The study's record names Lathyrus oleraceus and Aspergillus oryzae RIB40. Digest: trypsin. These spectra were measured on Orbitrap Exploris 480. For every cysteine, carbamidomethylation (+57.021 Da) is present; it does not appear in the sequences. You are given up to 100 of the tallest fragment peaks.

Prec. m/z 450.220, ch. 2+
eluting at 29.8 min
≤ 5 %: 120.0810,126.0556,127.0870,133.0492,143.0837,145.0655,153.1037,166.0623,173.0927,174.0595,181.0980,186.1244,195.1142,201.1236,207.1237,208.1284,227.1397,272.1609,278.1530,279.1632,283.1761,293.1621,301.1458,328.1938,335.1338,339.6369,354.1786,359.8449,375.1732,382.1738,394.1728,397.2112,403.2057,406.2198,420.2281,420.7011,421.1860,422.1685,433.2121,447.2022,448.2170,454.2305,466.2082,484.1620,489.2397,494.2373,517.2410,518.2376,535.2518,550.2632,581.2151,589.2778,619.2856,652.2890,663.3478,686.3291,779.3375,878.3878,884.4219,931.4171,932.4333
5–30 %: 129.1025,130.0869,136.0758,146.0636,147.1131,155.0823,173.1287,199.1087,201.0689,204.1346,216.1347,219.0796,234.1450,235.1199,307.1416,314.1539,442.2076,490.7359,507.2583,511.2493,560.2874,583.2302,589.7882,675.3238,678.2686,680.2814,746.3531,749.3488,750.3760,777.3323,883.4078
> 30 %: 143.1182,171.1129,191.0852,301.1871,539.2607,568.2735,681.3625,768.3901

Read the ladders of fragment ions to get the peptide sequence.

The precursor ion at m/z 450.220 carries charge 2+, so its neutral mass is 898.425 Da.

y ions: C-terminus first, starting mass water plus a proton (19.018):
y1 147.1131: +128.0953 = K
y2 234.1450: +87.0319 = S
y3 397.2112: +163.0662 = Y
y4 454.2305: +57.0193 = G
y5 511.2493: +57.0188 = G
y6 568.2735: +57.0242 = G
y7 681.3625: +113.0890 = L/I
y8 768.3901: +87.0276 = S
MH+ minus the last y ion: 131.04 = M

We match the spectrum to MSLGGGYSK, calculated mass 898.422 Da. Telling L from I takes more than these masses.

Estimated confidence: 0.99
Annotation: y6 at 568.2735, y8 at 768.3901, y7 at 681.3625, a2 at 191.0852, b2 at 219.0796, y1 at 147.1131, y2 at 234.1450, y1-H2O at 129.1025, y1-NH3 at 130.0869, y5 at 511.2493, b2-H2O at 201.0689, imm(Y) at 136.0758, b3-H2O at 314.1539, y2-H2O at 216.1347, y8-H2O at 750.3760, y4 at 454.2305, y3 at 397.2112, y7-H2O at 663.3478, y6-H2O at 550.2632, GGGY internal at 335.1338